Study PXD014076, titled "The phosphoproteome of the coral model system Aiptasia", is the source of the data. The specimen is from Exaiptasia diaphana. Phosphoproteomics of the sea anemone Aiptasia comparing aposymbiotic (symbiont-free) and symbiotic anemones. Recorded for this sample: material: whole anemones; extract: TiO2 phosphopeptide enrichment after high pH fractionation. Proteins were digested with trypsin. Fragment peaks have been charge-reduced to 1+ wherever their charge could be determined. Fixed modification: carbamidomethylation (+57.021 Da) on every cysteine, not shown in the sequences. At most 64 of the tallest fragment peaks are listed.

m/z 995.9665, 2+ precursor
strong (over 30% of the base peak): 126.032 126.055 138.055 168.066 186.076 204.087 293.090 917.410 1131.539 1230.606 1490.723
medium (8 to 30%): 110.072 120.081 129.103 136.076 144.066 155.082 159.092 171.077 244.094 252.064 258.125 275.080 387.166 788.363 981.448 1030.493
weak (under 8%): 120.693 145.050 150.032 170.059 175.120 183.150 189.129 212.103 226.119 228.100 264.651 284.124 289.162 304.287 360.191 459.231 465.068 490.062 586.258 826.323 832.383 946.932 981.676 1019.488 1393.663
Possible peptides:
  WAENPYVTIEGQNAENR, 0.99
Modified residues: none
Mass error: +0.2 ppm
Share of listed intensity explained: 40%
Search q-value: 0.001
Protein's organism: Exaiptasia diaphana
Measured neutral mass: 1989.918 Da
Peak assignments: {"136.076": "imm(Y)", "159.092": "imm(W)", "175.120": "y1", "258.125": "b2", "289.162": "y2", "360.191": "PYV internal", "387.166": "b3", "586.258": "y5-NH3", "788.363": "y7", "917.410": "y8", "1030.493": "y9", "1131.539": "y10", "1230.606": "y11", "1393.663": "y12", "1490.723": "y13"}